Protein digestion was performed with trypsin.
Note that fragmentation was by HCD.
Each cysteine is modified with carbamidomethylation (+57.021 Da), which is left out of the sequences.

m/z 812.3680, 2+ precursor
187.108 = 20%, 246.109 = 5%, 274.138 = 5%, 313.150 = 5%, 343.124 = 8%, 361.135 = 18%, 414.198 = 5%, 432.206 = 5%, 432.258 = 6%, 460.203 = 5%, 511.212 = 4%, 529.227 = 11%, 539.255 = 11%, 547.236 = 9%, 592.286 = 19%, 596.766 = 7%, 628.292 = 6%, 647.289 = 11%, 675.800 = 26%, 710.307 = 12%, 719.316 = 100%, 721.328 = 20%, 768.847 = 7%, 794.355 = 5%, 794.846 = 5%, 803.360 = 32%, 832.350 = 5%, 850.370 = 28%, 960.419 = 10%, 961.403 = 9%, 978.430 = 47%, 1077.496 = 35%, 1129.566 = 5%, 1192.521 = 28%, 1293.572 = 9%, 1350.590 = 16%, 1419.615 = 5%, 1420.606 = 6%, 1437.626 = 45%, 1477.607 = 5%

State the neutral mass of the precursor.
1622.721 Da, which is the difference m/z − 1.00728 multiplied by 2.

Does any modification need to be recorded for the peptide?
No modifications to list.

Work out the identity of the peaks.
b2 (187.108); internal SGT (246.109); b3 (274.138); b4-H2O (313.150); internal SGTD (361.135); b5-H2O (414.198); b5 (432.206); y3 (432.258); b6-H2O (529.227); y8++ (539.255); b6 (547.236); y4 (592.286); y9++ (596.766); b7-H2O (628.292); y10++ (647.289); y11++ (675.800); y12-H2O++ (710.307); y12++ (719.316); y5 (721.328); y13++ (768.847); parent-H2O++ (803.360); y6 (850.370); y7-H2O (960.419); y7-NH3 (961.403); y7 (978.430); y8 (1077.496); y9 (1192.521); y10 (1293.572); y11 (1350.590); y12-H2O (1419.615); y12-NH3 (1420.606); y12 (1437.626); b13 (1477.607)

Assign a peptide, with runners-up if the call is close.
{"SVSGTDVQEECREK": "near certain"}

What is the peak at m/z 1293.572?
Ion y10 is the peak at m/z 1293.572: the last 10 residues (TDVQEECREK), charge 1+.